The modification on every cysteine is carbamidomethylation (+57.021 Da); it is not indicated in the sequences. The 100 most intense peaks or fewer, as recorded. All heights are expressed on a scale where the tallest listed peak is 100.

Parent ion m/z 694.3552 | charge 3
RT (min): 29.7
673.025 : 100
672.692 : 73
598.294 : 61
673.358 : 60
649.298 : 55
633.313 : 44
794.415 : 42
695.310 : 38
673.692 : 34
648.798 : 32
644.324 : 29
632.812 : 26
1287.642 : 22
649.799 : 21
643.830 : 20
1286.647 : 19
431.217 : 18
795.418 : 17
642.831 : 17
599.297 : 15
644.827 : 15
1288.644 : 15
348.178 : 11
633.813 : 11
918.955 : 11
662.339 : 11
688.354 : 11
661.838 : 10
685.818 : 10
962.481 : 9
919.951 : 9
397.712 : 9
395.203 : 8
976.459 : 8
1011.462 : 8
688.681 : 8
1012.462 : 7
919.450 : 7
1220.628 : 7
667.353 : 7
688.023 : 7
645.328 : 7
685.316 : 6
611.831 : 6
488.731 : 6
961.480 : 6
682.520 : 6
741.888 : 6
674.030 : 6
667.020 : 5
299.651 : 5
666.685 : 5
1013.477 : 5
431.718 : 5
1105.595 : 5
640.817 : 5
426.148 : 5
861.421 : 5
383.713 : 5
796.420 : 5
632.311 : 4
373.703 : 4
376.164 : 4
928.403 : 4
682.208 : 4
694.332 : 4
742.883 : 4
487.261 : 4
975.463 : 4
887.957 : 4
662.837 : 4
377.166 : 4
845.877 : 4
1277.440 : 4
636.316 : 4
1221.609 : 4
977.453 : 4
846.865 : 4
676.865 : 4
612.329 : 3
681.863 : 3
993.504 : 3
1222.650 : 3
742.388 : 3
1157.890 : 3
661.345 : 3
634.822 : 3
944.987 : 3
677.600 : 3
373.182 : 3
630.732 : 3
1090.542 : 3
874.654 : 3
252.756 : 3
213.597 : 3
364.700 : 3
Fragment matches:
y6(2+)	373.703
y7	861.421
y7(2+)	431.217
y8	976.459
y8(2+)	488.731
y11	1287.642
y11(2+)	644.324
b3	373.182
b5	598.294
b5(2+)	299.651
b6(2+)	348.178
b7	794.415
b7(2+)	397.712
b10	1105.595
b11	1220.628
p-CH4SO(3+)	673.025
p-H2O(3+)	688.354
y7(2+)+i	431.718
b5+i	599.297
y11(2+)+i	644.827
y11(2+)+2i	645.328
p-CH4SO(3+)+i	673.358
p-CH4SO(3+)+2i	673.692
p-CH4SO(3+)+3i	674.030
b7+i	795.418
b7+2i	796.420
y11+i	1288.644
Top candidate: RESPQPVPTLN(deam)DQM(ox)ARPK
P(correct): 60%
Lower-ranked matches: RESPQPVPTLNDQM(ox)ARPK picked at isotope +1 20%
Measured neutral mass: 2080.044 Da

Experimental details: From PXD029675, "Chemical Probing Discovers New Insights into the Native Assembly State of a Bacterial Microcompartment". Sample: Salmonella enterica subsp. enterica serovar Typhimurium str. LT2. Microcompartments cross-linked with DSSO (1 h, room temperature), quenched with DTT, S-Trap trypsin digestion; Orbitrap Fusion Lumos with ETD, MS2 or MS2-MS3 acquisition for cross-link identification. Sample details: strain: LT2; treatment: DSSO cross-linker. The proteins underwent trypsin digestion. Mass spectrometer Orbitrap Fusion Lumos, fragmentation CID.